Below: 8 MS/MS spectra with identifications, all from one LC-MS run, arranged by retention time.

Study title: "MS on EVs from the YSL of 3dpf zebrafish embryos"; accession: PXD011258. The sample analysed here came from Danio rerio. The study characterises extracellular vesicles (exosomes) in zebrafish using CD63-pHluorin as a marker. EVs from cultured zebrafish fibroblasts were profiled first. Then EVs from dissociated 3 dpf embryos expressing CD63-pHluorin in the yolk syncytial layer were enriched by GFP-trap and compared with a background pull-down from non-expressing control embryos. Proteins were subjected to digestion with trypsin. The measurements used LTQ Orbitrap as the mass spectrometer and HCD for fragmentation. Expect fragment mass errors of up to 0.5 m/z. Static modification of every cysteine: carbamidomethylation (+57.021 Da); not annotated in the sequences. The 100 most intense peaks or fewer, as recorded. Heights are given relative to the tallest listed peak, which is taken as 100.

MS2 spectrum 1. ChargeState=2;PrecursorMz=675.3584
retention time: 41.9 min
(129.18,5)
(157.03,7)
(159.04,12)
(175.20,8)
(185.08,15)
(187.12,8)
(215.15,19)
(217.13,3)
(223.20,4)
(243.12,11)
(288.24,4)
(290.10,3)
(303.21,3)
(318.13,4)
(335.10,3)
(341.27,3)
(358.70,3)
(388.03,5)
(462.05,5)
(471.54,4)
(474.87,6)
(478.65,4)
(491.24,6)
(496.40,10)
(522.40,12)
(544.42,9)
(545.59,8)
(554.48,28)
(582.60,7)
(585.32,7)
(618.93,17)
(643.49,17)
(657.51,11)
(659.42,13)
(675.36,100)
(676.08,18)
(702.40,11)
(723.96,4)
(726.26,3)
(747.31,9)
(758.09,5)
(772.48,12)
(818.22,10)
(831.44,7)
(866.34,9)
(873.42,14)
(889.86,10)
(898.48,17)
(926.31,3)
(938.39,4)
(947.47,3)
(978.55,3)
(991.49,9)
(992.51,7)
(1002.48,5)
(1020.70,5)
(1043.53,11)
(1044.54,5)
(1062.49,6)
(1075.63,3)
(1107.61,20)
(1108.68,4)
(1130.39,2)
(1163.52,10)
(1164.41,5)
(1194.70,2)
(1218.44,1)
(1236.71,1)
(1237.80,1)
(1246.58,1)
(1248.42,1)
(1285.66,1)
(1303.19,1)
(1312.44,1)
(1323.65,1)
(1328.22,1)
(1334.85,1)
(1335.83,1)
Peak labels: 554.48 y9++, 1107.61 y9, 215.15 a2, 618.93 y10++, 873.42 y7, 659.42 y5, 772.48 y6, 243.12 b2, 544.42 y4, 175.20 y1, 157.03 y1-H2O, 1002.48 y8-H2O, 1020.70 y8, 1108.68 y9 M+1, 303.21 y2, 1236.71 y10, 1237.80 y10 M+1
Best match: LESM[Oxidation]TLDQLKR
ID confidence: high, 99%
Next best: none

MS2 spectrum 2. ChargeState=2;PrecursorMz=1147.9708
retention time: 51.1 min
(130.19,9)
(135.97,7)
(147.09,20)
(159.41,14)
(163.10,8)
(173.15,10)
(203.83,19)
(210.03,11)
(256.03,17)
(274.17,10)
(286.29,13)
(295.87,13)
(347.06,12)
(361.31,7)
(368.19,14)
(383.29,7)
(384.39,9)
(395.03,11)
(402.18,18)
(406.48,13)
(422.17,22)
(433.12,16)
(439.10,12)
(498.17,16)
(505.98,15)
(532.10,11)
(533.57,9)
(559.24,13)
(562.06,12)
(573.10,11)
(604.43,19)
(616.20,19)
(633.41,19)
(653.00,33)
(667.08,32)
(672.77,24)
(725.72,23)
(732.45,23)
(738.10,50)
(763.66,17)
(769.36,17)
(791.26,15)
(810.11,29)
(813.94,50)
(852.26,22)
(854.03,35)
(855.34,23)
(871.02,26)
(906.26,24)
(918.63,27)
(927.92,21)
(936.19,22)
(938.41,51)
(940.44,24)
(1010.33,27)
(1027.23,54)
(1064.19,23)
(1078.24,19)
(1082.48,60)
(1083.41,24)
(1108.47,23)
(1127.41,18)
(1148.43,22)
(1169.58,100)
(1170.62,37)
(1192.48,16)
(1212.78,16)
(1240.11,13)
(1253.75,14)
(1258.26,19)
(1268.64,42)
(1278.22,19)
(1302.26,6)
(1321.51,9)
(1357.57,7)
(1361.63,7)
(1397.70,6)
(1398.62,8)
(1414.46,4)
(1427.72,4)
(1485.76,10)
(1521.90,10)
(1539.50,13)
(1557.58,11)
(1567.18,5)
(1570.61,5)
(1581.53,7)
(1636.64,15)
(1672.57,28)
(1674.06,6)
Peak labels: 1169.58 y12, 1082.48 y11, 1027.23 b9, 938.41 y9, 738.10 b7, 1268.64 y13, 1170.62 y12 M+1, 1672.57 y16, 918.63 y17++, 1083.41 y11 M+1, 1108.47 b10-H2O, 147.09 y1, 604.43 y5, 1557.58 y15, 135.97 Imm-Y, 361.31 y3, 1357.57 b13, 1397.70 y14, 1414.46 b14
Best match: ADTGDYDCEVSGSGGYGENTIK
ID confidence: high, 99%
Next best: none

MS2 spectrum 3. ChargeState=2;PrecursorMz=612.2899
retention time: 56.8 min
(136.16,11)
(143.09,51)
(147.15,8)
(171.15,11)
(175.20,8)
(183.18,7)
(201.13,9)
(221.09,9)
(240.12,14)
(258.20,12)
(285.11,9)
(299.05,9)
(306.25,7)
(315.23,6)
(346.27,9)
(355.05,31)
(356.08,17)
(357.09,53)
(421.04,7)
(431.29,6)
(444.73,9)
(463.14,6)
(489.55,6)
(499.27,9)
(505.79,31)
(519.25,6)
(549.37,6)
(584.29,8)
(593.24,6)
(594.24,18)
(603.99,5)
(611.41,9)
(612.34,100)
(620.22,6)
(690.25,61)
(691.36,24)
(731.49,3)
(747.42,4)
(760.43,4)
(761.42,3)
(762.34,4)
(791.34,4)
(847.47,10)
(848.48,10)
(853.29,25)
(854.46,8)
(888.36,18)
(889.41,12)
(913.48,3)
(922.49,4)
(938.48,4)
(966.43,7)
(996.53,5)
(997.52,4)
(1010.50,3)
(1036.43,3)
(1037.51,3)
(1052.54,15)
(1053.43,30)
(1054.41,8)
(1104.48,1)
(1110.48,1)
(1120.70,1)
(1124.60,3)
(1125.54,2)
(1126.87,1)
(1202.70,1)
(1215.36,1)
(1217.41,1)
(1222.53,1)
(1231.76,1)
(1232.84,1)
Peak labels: 690.25 y6, 143.09 a2, 1053.43 y9, 853.29 y7, 691.36 y6 M+1, 240.12 b3-H2O, 258.20 b3, 136.16 Imm-Y, 171.15 b2, 1054.41 y9 M+1, 854.46 y7 M+1, 175.20 y1, 421.04 y3, 966.43 y8, 593.24 y5, 519.25 y4-NH3, 1036.43 y9-NH3, 1124.60 y10, 1125.54 y10 M+1
Best match: VASLYPGDMDR
ID confidence: high, 99%
Next best: none

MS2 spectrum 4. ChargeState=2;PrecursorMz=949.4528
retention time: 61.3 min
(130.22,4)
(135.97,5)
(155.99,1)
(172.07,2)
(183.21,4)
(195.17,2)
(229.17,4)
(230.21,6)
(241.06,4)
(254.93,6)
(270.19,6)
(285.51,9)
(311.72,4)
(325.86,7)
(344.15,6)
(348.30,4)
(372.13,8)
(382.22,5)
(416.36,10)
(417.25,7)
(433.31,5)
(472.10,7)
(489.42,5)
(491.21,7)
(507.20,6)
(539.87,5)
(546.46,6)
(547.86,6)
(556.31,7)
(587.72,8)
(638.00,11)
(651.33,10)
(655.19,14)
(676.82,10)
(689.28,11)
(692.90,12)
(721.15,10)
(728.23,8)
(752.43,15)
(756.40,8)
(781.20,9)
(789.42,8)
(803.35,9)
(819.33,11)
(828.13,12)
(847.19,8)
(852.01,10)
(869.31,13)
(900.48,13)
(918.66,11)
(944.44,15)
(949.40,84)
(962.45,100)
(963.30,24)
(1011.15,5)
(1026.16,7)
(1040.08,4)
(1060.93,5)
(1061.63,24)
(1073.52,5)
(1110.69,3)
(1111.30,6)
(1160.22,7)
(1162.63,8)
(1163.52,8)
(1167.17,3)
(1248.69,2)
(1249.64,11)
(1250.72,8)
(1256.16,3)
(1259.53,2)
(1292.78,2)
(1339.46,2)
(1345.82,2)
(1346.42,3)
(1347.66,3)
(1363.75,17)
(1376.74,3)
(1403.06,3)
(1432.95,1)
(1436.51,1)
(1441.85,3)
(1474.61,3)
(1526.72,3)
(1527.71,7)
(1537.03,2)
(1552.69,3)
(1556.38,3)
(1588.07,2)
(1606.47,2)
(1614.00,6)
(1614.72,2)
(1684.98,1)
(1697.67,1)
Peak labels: 962.45 y8, 1061.63 y9, 963.30 y8 M+1, 1363.75 y12, 944.44 y8-H2O, 752.43 y6, 1249.64 y11, 918.66 b10-H2O, 651.33 y5, 1162.63 y10, 372.13 b5, 1250.72 y11 M+1, 1163.52 y10 M+1, 130.22 y1-NH3, 1526.72 y13, 172.07 b3, 1345.82 y12-H2O
Best match: GGGLSYNSTVPLTQCSEK
ID confidence: high, 98%
Next best: none

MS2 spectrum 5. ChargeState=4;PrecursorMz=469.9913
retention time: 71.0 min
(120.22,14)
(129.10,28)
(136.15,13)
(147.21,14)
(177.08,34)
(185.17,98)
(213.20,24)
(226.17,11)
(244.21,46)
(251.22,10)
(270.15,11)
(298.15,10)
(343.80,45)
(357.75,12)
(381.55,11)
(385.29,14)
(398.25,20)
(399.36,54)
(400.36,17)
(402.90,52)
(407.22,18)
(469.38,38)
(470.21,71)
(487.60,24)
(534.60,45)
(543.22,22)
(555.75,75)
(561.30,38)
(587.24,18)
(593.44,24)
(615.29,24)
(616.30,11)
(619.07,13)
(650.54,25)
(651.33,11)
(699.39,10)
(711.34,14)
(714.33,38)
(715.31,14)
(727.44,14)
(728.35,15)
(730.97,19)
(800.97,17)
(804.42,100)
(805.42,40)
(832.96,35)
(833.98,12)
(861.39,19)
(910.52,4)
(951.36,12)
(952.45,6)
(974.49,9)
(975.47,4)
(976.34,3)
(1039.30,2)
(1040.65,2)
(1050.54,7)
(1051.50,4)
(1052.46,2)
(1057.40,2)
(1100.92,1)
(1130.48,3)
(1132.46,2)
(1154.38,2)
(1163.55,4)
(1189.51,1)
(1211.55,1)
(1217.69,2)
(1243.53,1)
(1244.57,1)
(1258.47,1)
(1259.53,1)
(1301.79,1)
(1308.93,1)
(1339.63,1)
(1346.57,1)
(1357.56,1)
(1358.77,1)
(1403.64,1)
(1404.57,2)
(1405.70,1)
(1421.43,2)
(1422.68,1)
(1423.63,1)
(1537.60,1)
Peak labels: 804.42 y7, 185.17 a2, 555.75 y14+++, 399.36 b4-H2O, 402.90 y7++, 244.21 y2, 805.42 y7 M+1, 714.33 b6, 832.96 y14++, 129.10 y1-H2O, 650.54 y5 or y11++, 487.60 y12+++, 593.44 y15+++, 213.20 b2, 730.97 y12++, 407.22 y3, 400.36 b4-H2O M+1, 120.22 Imm-F, 715.31 b6 M+1, 147.21 y1, 136.15 Imm-Y, 357.75 b6++, 951.36 y8, 270.15 b3, 226.17 y2-H2O, 1050.54 y9, 952.45 y8 M+1, 1163.55 y10, 1051.50 y9 M+1
Best match: VLGFCHLVM[Oxidation]PGDKYPK
ID confidence: high, 99%
Next best: none

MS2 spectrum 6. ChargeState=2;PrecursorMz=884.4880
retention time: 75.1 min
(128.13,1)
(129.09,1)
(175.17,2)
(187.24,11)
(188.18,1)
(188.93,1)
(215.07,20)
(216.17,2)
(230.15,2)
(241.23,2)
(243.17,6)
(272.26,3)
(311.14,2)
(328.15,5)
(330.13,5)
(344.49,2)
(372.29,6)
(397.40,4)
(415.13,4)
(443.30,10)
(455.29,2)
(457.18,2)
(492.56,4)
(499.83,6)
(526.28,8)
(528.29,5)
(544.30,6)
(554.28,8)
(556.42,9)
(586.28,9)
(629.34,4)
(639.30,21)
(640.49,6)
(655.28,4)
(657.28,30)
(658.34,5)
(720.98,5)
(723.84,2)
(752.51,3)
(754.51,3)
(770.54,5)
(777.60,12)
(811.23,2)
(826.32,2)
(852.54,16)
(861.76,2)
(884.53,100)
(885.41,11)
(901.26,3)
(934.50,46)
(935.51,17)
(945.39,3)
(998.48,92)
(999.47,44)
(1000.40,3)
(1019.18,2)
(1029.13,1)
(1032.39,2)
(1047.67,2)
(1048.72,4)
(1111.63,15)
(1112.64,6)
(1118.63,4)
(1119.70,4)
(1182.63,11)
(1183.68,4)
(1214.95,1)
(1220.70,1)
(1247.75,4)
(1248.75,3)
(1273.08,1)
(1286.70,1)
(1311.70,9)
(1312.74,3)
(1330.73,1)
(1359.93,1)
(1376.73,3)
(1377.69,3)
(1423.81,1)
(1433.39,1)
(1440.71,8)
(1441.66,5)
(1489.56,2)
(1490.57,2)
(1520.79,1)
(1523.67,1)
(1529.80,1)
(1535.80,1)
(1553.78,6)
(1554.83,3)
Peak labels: 998.48 y9, 999.47 y9 M+1, 657.28 b6, 639.30 b6-H2O, 215.07 b2, 1111.63 y10, 777.60 y14++, 187.24 a2, 1182.63 y11, 1311.70 y12, 586.28 b5, 556.42 y10++, 1440.71 y13, 554.28 y5, 1112.64 y10 M+1, 499.83 y9++, 640.49 b6-H2O M+1, 1553.78 y14, 1441.66 y13 M+1, 658.34 b6 M+1, 720.98 y13++, 328.15 b3, 629.34 a6, 655.28 y6, 1183.68 y11 M+1, 1312.74 y12 M+1, 754.51 y7, 1554.83 y14 M+1, 272.26 y2, 752.51 b7-H2O, 311.14 b3-NH3, 175.17 y1, 457.18 b4, 1535.80 y14-H2O
Best match: TIIEEAIPM[Oxidation]VTGPKPR
ID confidence: high, 99%
Next best: none

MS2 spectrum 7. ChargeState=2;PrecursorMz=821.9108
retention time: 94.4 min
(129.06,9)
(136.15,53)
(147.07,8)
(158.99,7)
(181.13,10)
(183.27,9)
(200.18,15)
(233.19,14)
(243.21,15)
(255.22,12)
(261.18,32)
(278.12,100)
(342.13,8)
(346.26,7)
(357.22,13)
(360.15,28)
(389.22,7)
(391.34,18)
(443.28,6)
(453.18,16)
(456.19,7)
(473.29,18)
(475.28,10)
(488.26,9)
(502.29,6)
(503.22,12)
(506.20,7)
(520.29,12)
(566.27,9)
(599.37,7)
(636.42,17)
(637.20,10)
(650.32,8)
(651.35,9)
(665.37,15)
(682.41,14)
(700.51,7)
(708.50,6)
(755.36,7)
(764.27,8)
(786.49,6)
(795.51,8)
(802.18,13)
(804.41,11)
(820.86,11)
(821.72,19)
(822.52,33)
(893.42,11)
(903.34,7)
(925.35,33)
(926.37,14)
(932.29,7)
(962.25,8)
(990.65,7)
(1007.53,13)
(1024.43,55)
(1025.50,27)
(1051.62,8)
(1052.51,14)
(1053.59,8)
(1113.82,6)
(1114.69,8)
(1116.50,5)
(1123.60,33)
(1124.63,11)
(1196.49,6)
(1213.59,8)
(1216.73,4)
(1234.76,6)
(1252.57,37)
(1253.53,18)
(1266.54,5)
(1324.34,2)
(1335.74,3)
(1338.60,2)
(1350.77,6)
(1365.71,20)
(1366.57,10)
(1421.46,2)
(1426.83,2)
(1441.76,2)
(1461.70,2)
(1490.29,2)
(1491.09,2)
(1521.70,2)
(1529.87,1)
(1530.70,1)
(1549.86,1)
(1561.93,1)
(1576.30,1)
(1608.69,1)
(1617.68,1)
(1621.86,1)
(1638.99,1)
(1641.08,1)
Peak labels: 278.12 b2, 1024.43 y8, 1252.57 y10, 1123.60 y9, 925.35 y7, 261.18 y2, 360.15 y3, 1025.50 y8 M+1, 1365.71 y11, 1253.53 y10 M+1, 391.34 b3, 473.29 y4, 636.42 y5, 243.21 y2-H2O, 926.37 y7 M+1, 1007.53 b8 or y8-NH3, 503.22 b4-NH3, 520.29 b4, 1124.63 y9 M+1, 1366.57 y11 M+1, 129.06 y1-H2O, 147.07 y1, 342.13 y3-H2O, 700.51 b6-H2O, 456.19 y4-NH3, 502.29 b4-H2O, 1234.76 y10-H2O, 1266.54 b10-NH3
Best match: YNIEVVCEYIVNK
ID confidence: high, 99%
Next best: none

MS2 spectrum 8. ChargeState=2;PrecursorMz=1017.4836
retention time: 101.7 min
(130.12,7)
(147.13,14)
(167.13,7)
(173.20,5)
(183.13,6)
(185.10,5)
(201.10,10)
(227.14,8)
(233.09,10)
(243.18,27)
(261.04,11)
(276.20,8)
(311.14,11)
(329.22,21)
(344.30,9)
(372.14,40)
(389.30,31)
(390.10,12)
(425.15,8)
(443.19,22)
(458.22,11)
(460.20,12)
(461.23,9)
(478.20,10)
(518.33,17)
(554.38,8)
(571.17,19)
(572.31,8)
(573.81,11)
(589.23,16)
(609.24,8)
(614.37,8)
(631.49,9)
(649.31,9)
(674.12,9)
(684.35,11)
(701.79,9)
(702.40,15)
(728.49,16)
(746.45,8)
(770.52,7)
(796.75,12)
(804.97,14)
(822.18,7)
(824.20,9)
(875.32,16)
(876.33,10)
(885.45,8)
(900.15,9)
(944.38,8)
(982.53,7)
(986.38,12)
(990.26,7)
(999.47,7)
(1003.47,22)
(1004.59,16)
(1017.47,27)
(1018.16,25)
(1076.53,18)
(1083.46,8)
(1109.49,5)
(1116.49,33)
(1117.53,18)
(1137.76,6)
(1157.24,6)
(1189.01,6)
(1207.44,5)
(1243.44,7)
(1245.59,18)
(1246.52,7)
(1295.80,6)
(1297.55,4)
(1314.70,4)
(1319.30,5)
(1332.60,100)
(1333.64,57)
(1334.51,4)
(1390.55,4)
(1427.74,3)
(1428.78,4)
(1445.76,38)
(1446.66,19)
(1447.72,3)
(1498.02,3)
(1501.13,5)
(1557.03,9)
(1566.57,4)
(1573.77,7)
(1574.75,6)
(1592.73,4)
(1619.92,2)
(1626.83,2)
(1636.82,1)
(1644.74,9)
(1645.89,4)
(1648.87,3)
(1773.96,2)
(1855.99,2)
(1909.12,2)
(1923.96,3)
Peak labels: 1332.60 y11, 1333.64 y11 M+1, 372.14 b3-H2O, 1445.76 y12, 1116.49 y9, 389.30 y3, 243.18 b2-H2O, 443.19 b4-H2O, 1003.47 y8, 571.17 b5-H2O, 1446.66 y12 M+1, 1245.59 y10, 1117.53 y9 M+1, 518.33 y4, 589.23 b5, 1004.59 y8 M+1, 875.32 y7, 702.40 b6, 147.13 y1, 986.38 y8-NH3, 390.10 b3, 261.04 b2, 684.35 b6-H2O, 233.09 a2, 876.33 y7 M+1, 1644.74 y14, 631.49 y5, 276.20 y2, 572.31 b5-H2O M+1, 746.45 y6, 1246.52 y10 M+1, 1573.77 y13, 130.12 y1-NH3, 1574.75 y13 M+1, 1428.78 y12-NH3, 1314.70 y11-H2O, 1645.89 y14 M+1, 1427.74 y12-H2O, 1626.83 y14-H2O, 1773.96 y15
Best match: EMEAQISELQEDLELEK
ID confidence: high, 99%
Next best: none